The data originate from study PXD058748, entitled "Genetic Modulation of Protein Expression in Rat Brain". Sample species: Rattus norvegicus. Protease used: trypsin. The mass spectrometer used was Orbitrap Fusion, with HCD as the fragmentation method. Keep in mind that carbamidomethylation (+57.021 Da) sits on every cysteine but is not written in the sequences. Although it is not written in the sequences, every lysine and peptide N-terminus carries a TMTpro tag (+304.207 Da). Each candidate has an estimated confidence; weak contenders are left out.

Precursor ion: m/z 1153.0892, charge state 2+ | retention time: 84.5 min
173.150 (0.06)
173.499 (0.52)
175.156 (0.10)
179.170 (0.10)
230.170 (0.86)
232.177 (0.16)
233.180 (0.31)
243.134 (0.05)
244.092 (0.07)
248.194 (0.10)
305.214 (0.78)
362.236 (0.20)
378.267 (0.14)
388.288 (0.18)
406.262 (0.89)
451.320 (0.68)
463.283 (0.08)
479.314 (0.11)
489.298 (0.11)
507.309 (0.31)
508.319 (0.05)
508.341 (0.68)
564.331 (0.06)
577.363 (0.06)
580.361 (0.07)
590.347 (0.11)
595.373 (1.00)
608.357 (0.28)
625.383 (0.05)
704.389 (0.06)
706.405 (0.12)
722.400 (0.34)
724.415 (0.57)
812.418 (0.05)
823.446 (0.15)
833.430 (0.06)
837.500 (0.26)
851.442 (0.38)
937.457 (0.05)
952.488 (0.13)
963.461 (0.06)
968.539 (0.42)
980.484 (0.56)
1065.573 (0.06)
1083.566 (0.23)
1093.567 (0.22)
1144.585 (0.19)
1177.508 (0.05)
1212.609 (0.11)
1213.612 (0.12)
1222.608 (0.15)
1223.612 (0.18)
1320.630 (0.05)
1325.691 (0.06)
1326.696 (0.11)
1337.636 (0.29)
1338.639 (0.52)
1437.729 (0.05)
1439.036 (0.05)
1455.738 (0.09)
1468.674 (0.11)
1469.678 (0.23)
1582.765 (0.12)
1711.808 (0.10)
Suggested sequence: TTTNEELEDMLESGK
Match probability: 99%
Bonds covered: 14 of 14
Neutral mass: 2304.164 Da
Order not fixed by the main ion series: none
Labelled peaks: 243.134 = int(EL); 244.092 = int(NE); 305.214 = cleaved tag; 378.267 = a1; 406.262 = b1; 451.320 = y1; 479.314 = a2; 489.298 = b2-H2O; 507.309 = b2; 508.341 = y2; 577.363 = y3-H2O; 580.361 = a3; 590.347 = b3-H2O; 595.373 = y3; 608.357 = b3; 704.389 = b4-H2O; 706.405 = y4-H2O; 722.400 = b4; 724.415 = y4; 823.446 = a5; 833.430 = b5-H2O; 837.500 = y5; 851.442 = b5; 952.488 = a6; 963.461 = b6-NH3; 968.539 = y6; 980.484 = b6; 1065.573 = a7; 1083.566 = y7; 1093.567 = b7; 1144.585 = precursor-NH3++; 1212.609 = y8; 1213.612 = y8 isotope; 1222.608 = b8; 1223.612 = b8 isotope; 1325.691 = y9; 1337.636 = b9; 1468.674 = b10